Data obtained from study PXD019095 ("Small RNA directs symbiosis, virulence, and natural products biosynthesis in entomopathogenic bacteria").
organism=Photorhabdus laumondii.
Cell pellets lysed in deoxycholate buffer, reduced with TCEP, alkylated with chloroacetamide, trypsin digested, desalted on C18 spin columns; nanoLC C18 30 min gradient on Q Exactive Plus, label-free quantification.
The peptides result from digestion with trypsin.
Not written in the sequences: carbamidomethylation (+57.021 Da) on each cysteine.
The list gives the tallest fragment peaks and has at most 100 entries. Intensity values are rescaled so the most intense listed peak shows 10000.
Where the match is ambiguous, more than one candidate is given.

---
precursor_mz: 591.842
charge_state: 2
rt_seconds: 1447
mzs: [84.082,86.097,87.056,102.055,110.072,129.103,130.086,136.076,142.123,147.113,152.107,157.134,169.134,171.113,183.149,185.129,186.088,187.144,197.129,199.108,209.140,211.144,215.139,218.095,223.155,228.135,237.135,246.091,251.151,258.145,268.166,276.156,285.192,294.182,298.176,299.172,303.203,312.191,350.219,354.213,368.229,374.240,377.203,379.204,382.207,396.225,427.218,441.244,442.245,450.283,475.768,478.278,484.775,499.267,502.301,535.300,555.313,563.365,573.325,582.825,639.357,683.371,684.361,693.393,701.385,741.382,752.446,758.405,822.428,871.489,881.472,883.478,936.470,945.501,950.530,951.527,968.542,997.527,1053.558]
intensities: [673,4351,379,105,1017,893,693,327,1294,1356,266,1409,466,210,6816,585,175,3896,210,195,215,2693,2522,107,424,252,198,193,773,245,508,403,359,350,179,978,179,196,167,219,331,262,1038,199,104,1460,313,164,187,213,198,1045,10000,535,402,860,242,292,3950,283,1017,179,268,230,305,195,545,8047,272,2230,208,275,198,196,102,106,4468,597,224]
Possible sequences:
  ITPIGQPVTEK - 99%
Modifications: none; Elemental formula: C53H91N13O17; Matched intensity: 78%; Cleavages seen: 9 of 10; Protein: Fructose-1,6-bisphosphatase class 1 (fbp, Q7MYW6)
Fragment ions:
484.78 y9²⁺
758.41 y7
183.15 int(PI-CO)
968.54 y9
86.10 L/I immonium
573.33 y5
187.14 a2
211.14 int(PI)
215.14 b2
871.49 y8
396.23 int(PIGQ)
147.11 y1
377.20 y3
129.10 y1-H2O
535.30 y10²⁺
130.09 y1-NH3
84.08 K-NH3 immonium
268.17 int(PIG)
276.16 y2
294.18 b3-H2O
427.22 int(PVTE)
701.39 y6
684.36 y6-NH3
258.15 y2-H2O
555.31 y5-H2O
197.13 b2-H2O
171.11 int(IG)
475.77 y9-H2O²⁺
312.19 b3
199.11 int(TP)
741.38 y7-NH3
683.37 y6-H2O
298.18 int(PVT)
186.09 int(GQ)
951.53 y9-H2O iso1
102.06 E immonium
382.21 int(GQPV)
950.53 y9-H2O
Likely co-fragmented peptide: ALNMLHQAGVK, charge 2, m/z 591.33; its peaks: b2 185.13, b3 299.17, y3 303.20, y4 374.24, y5 502.30, y6 639.36, y7 752.45, y8 883.48, b9 936.47, y9 997.53